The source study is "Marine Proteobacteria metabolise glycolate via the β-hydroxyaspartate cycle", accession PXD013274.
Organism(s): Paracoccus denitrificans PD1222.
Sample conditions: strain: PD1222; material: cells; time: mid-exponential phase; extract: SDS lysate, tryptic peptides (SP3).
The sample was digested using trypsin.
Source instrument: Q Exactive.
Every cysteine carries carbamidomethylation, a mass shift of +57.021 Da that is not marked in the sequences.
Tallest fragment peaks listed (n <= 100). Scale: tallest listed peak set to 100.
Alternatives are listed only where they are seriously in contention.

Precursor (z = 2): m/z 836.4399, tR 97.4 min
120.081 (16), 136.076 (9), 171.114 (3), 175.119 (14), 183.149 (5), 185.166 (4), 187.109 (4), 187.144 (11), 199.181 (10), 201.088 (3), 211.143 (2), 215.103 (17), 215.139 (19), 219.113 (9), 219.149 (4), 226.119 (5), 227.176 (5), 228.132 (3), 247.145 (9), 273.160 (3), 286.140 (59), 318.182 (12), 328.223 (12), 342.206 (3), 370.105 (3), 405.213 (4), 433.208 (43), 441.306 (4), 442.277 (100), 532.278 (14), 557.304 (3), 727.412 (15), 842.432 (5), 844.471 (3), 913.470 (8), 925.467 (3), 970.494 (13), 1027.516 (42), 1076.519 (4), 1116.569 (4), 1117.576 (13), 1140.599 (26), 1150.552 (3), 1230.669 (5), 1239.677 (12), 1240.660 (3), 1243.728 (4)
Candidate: DVAFVIGGADGIDPGLR
How sure: 0.99
Close rivals: none
Mods: none
Calculated mass: 1670.8628 Da
Matched intensity: 75%
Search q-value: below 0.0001
Protein match: Ribosomal RNA large subunit methyltransferase H (rlmH, A1B510)
Residues: 97-113
Annotation:
mz,ion
442.277,y_4
286.140,b_3
433.208,b_4
1027.516,y_11
1140.599,y_12
215.103,b_2
120.081,imm. F
727.412,y_7
175.119,y_1
532.278,b_5
970.494,y_10
1239.677,y_13
318.182,int. VAF
219.113,int. AF
247.145,int. FV
913.470,y_9
842.432,y_8
187.109,a_2
405.213,a_4
219.149,int. FV-CO
228.132,int. IGG
557.304,y_5
171.114,int. VA